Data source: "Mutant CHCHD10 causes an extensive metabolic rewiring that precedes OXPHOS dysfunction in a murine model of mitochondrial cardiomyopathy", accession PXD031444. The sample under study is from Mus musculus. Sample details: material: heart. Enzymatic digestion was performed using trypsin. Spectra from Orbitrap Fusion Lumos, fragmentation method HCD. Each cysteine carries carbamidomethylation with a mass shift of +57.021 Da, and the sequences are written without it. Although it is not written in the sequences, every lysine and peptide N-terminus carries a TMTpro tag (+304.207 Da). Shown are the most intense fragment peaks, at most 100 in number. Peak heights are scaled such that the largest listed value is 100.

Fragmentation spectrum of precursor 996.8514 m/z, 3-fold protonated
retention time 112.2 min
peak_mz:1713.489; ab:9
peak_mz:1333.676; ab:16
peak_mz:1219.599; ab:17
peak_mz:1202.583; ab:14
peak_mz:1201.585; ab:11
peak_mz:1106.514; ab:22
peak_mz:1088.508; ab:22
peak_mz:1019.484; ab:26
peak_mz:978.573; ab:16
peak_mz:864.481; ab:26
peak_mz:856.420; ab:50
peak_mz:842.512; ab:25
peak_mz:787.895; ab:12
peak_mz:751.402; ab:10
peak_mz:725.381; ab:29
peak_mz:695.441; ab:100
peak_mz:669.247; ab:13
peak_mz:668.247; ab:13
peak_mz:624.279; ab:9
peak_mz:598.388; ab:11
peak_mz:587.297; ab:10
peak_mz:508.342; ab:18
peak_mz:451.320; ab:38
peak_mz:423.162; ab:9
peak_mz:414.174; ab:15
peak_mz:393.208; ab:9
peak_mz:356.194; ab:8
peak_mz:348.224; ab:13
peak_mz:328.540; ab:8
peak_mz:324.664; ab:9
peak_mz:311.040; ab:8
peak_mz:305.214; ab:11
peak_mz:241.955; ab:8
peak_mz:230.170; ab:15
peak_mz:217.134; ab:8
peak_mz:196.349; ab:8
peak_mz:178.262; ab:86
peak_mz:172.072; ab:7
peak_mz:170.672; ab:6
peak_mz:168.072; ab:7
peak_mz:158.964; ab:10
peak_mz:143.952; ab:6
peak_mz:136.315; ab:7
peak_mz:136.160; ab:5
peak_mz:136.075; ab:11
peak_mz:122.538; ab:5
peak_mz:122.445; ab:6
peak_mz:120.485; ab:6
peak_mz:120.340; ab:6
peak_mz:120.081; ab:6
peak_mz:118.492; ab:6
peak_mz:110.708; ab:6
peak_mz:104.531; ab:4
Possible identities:
  GYEAMYSLLGNANGAVCAFPFK	90%
Molecular formula: C124[13C]14H208N28[15N]4O37S2
Calculated mass: 2987.5171 Da
Precursor error: +5.1 ppm
Protein: Macrophage mannose receptor 1 (Mrc1, Q61830)
Location: 152-173
Organism: Mus musculus
Neutral mass: 2987.532 Da
Fragment matches: y3 at 695.441; b5 at 856.420; y1 at 451.320; b4 at 725.381; b6 at 1019.484; y4 at 842.512; b7 at 1106.514; b7-H2O at 1088.508; b8 at 1219.599; b8-H2O isotope at 1202.583; y3^2+ at 348.224; b8-H2O at 1201.585; y2 at 598.388; imm(Y) at 136.075; whole tag at 305.214; internal LGNA at 356.194; internal GN at 172.072; imm(F) at 120.081